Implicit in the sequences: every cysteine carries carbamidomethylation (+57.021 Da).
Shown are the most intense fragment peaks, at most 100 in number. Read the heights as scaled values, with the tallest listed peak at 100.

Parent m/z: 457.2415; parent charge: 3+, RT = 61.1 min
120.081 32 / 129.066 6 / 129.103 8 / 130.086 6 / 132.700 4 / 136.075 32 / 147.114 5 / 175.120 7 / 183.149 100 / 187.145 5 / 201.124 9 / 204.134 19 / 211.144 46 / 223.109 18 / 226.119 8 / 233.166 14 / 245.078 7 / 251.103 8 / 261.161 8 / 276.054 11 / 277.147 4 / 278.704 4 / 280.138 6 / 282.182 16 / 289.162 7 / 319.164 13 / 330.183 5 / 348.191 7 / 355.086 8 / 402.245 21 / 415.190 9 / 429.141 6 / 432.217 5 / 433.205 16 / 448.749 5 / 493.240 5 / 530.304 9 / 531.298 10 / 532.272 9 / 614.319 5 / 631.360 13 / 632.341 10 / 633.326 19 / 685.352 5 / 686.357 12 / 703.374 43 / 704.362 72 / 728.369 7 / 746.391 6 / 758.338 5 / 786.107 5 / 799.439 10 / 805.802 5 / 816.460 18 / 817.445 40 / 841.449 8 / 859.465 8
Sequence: LFSYLDTQLNR
Match confidence: 0.99
Modified residues: none
Chemical formula: C62H96N16O19
Cleavages seen: 9 of 10
Order taken from the database: L1-F2
Ions assigned: y1 175.120, y2 289.162, y3 402.245, y4 530.304, y5 631.360, y6 746.391, y7 859.465, b2 261.161, b3 348.191, y5-NH3 614.319, y6-H2O 728.369, y7-H2O 841.449, b3-H2O 330.183, b4-H2O 493.240, a2 233.166, Imm-F 120.081, Imm-Y 136.075

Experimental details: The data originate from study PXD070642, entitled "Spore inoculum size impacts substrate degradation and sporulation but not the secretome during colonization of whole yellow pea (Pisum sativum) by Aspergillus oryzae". The study's record names Lathyrus oleraceus and Aspergillus oryzae RIB40. The study asks how spore inoculum size affects solid-state fermentation of whole yellow pea by Aspergillus oryzae, grown for 7 days. Aqueous extracts of colonized peas from different inoculum sizes were compared by secretome proteomics, alongside enzyme assays, colonization, biomass loss and sporulation. Aqueous extracts of colonized peas; SDC lysis, TCEP/CAA reduction-alkylation, Lys-C/trypsin digestion, C18 cleanup; nanoLC C18 85 min gradient, Orbitrap Exploris 480 DDA HCD, technical triplicates. Sample conditions: material: aqueous extract of colonized pea; time: 7 days; medium: whole yellow pea (solid-state fermentation). The proteins underwent trypsin digestion. Run on Orbitrap Exploris 480.